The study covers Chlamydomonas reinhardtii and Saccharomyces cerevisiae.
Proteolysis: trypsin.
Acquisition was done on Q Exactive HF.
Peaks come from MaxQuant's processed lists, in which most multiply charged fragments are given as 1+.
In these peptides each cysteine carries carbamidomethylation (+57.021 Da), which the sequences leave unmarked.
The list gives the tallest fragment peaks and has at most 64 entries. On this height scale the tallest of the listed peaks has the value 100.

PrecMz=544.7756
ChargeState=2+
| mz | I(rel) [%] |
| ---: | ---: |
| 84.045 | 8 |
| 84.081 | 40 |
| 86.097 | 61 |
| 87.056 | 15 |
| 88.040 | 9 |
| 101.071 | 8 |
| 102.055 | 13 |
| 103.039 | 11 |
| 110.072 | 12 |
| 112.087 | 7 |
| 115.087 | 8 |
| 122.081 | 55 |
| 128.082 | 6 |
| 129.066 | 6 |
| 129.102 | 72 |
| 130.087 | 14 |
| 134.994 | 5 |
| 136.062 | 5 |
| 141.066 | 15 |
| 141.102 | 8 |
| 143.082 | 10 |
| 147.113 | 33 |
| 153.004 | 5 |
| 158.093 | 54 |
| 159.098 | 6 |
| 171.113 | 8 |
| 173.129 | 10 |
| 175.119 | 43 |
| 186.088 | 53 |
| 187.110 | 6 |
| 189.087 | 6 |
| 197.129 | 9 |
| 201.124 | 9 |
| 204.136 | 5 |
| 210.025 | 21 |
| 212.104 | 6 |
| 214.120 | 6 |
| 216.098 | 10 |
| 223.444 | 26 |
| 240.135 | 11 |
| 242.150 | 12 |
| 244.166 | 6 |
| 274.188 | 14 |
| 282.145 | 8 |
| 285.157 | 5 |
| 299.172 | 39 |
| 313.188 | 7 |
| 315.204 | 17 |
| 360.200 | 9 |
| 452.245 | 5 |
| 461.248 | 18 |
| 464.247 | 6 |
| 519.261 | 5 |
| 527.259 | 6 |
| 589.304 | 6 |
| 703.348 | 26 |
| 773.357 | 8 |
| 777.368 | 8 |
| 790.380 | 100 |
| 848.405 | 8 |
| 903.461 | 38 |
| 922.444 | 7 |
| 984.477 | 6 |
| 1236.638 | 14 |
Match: NALSNQTGQR
Probability correct: 99%
Alternatives: -
Formula: C42H73N17O17
Calculated mass: 1087.5370 Da
Mass error: -0.4 ppm
Explained intensity: 48%
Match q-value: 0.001
Protein match: Heat shock protein 42 (HSP42, Q12329)
Position in protein: 15-24
Taxon: Saccharomyces cerevisiae
Measured neutral mass: 1087.537 Da
Termini: one end was not made by the enzyme
Annotation: immonium Q-NH3 (84.045) | immonium L/I (86.097) | a1 (87.056) | immonium Q (101.071) | immonium R-NH3 (112.087) | a2 (158.093) | a2 iso1 (159.098) | int. LS-CO (173.129) | y1 (175.119) | b2 (186.088) | int. LS (201.124) | b3-NH3 (282.145) | b3 (299.172) | y3 (360.200) | y4 (461.248) | y5 (589.304) | y6 (703.348) | y7-NH3 (773.357) | y7 (790.380) | y8 (903.461)